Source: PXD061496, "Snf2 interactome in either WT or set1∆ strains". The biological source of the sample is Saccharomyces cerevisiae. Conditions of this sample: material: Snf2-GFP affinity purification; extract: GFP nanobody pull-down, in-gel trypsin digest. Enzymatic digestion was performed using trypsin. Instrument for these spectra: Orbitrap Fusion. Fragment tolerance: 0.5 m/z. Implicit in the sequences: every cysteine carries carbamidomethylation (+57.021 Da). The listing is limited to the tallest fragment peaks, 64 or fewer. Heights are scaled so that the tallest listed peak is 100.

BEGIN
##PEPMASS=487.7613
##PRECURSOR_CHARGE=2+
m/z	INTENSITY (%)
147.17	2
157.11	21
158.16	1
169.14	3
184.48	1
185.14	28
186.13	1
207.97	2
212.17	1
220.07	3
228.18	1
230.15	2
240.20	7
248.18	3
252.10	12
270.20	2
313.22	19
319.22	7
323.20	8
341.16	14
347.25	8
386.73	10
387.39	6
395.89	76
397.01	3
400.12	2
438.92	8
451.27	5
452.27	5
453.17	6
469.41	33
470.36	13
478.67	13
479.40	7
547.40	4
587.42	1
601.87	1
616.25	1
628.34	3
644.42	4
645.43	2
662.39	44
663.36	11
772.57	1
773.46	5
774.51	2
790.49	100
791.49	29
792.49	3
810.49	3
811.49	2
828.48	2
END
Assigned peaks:
147.17,y1
347.25,y3
547.40,y5
662.39,y6
790.49,y7
395.89,y7^2
452.27,y8^2
185.14,b2
313.22,b3
628.34,b6
828.48,b8
644.42,y6-H2O
773.46,y7-NH3
386.73,y7-H2O^2
810.49,b8-H2O
157.11,a2
478.67,parent-H2O^2
663.36,y6 M+1
774.51,y7-NH3 M+1
791.49,y7 M+1
Proposed sequence: AIQS[Formyl]AESIK
Probability correct: 80%